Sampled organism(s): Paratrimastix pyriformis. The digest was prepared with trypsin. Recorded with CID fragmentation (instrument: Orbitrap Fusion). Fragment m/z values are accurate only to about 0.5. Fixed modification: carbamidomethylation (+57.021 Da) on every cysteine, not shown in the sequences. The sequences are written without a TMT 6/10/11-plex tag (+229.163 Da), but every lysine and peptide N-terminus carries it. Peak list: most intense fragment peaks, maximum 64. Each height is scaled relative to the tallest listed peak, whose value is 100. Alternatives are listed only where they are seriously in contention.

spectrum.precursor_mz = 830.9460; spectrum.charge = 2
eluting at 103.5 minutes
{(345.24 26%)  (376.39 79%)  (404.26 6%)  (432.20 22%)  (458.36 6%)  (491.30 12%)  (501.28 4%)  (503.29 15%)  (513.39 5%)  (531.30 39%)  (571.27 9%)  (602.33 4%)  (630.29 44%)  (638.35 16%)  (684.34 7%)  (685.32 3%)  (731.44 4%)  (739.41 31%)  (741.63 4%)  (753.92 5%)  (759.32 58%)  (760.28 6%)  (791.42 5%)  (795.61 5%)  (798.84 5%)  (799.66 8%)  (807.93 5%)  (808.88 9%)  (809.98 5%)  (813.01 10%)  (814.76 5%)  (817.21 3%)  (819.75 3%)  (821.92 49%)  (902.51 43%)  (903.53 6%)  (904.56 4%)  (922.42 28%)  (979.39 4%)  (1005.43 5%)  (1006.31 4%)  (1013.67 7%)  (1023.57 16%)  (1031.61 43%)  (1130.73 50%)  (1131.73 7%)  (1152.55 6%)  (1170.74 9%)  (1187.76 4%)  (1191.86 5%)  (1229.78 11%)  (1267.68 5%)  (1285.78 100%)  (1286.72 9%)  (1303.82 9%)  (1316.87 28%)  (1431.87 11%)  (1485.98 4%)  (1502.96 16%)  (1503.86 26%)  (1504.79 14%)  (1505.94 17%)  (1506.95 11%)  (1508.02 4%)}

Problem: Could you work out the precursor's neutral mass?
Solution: The calculation (m/z − 1.00728) × 2 returns 1659.877 Da.

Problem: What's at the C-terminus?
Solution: The residue is lysine (K).

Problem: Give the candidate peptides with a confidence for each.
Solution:
- DSVVEYTFDK [near certain]

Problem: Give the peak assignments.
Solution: 345.24: b1 | 376.39: y1 | 404.26: a2 | 432.20: b2 | 491.30: y2 | 503.29: a3 | 513.39: b3-H2O | 531.30: b3 | 602.33: a4 | 630.29: b4 | 638.35: y3 | 731.44: a5 | 739.41: y4 | 759.32: b5 | 760.28: b5 iso1 | 821.92: precursor-H2O++ | 902.51: y5 | 903.53: y5 iso1 | 922.42: b6 | 1005.43: b7-H2O | 1006.31: b7-H2O iso1 | 1013.67: y6-H2O | 1023.57: b7 | 1031.61: y6 | 1130.73: y7 | 1131.73: y7 iso1 | 1152.55: b8-H2O | 1170.74: b8 | 1229.78: y8 | 1267.68: b9-H2O | 1285.78: b9 | 1286.72: b9 iso1 | 1316.87: y9

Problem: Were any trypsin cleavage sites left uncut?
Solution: The peptide contains none.